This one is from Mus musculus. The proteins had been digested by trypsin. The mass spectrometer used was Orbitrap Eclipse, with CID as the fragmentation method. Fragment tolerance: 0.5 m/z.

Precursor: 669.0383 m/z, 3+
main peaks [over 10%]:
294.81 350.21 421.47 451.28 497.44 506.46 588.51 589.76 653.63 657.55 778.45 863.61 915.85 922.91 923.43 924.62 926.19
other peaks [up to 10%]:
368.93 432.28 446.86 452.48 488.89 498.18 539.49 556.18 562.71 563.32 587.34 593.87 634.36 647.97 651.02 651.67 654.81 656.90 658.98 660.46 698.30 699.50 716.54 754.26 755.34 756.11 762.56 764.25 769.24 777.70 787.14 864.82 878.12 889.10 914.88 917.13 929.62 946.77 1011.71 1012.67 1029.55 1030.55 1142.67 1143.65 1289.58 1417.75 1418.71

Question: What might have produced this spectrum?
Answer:
#1 [TMTpro]-SFSQSSTLFQHK[TMTpro] | secure, 99%

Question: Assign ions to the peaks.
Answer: 294.81 (y2++); 421.47 (b5++); 451.28 (y1); 488.89 (y5++); 506.46 (b7-H2O++); 588.51 (y2); 699.50 (y3-NH3); 716.54 (y3); 863.61 (y4); 1029.55 (b7); 1030.55 (b7 isotope); 1142.67 (b8); 1143.65 (b8 isotope); 1417.75 (b10)

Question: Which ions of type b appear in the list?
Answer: b5, b7, b8 and b10.